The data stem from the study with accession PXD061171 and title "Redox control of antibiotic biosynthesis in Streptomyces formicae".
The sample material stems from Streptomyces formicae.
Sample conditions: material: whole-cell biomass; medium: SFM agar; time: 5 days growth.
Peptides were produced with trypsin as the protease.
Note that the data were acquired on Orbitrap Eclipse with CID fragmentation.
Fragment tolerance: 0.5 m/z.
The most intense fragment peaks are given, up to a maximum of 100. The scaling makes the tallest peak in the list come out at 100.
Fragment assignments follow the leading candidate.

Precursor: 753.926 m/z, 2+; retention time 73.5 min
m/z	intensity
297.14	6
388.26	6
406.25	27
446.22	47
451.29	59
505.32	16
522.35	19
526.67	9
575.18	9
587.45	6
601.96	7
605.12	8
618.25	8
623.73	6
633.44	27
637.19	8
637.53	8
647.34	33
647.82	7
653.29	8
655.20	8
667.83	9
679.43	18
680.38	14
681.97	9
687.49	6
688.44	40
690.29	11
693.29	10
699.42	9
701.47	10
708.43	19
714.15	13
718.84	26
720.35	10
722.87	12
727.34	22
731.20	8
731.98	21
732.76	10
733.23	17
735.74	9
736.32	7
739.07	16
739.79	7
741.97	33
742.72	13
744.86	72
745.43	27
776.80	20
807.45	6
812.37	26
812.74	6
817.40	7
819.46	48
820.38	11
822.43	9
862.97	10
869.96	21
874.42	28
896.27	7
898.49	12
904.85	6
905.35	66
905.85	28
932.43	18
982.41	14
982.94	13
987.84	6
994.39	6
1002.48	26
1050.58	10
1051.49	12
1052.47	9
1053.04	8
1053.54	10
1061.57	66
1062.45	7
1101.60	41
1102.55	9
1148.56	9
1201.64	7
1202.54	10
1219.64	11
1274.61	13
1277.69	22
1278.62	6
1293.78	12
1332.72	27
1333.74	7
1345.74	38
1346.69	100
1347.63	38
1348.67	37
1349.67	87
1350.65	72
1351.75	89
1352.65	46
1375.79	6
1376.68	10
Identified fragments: 446.22: y4 | 575.18: y5 | 688.44: y6 | 817.40: y7 | 874.42: y8 | 1002.48: y9 | 1101.60: y10 | 406.25: b1 | 505.32: b2 | 633.44: b3 | 690.29: b4 | 819.46: b5 | 932.43: b6 | 1061.57: b7 | 1148.56: b8 | 1219.64: b9 | 1332.72: b10 | 1201.64: b9-H2O | 1202.54: b9-NH3 | 744.86: p-H2O++ | 820.38: b5 M+1 | 1062.45: b7 M+1 | 1102.55: y10 M+1 | 1333.74: b10 M+1
Shortlist:
1) (+304.21)-TVQGEIESALR (confident)
Modified residues: a TMTpro tag on the N-terminus
Chemical formula: C58[13C]7H112N16[15N]2O22
Theoretical neutral mass: 1505.8374 Da
Share of listed intensity explained: 29%
Cleavages seen: 10 of 10
Source protein: tRNA pseudouridine synthase A (truA, A0A291QDZ6)
Position in protein: 35-45
Organism: Streptomyces formicae